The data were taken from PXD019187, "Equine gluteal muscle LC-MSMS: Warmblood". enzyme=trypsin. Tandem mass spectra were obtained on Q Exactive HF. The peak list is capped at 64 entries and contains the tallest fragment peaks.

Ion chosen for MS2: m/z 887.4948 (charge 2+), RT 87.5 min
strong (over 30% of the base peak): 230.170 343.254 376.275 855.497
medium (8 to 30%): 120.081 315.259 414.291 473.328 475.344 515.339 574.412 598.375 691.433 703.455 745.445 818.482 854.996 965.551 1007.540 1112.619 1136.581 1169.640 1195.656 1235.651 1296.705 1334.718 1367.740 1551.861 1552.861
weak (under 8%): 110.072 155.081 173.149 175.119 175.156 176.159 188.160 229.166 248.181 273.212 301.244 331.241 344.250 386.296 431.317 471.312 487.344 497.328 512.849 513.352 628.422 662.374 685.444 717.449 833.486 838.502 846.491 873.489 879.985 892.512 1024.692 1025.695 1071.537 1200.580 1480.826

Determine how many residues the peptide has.
Residues: 11.

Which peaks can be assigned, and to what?
376.275  y1+ +K(tmt)
475.344  y2+ +V
574.412  y3+ +V
703.455  y4+ +E
818.482  y5+ +D
965.551  y6+ +F
1112.619  y7+ +F
343.254  b1+ +(tmt)-L
414.291  b2+ +A
515.339  b3+ +T
662.374  b4+ +M(ox)
1071.537  b7+ +FFD
1200.580  b8+ +E
685.444  y4-H2O+
1195.656  y8-CH4SO+
1296.705  y9-CH4SO+
1367.740  y10-CH4SO+
497.328  b3-H2O+
598.375  b4-CH4SO+
745.445  b5-CH4SO+
892.512  b6-CH4SO+
1007.540  b7-CH4SO+
1136.581  b8-CH4SO+
1235.651  b9-CH4SO+
1334.718  b10-CH4SO+
315.259  a1+
386.296  a2+
487.344  a3+
855.497  prec-CH4SO++
120.081  immonium F
230.170  tag ion

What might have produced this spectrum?
(tmt)-LATM(ox)FFDEVVK(tmt) [almost certain, 99%]

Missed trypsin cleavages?
Zero missed sites.

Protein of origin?
Coenzyme Q10A (COQ10A, F6UE43), residues 208 to 218.

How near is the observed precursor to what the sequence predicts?
Theoretical m/z = 887.4967, thus error = -2.1 ppm.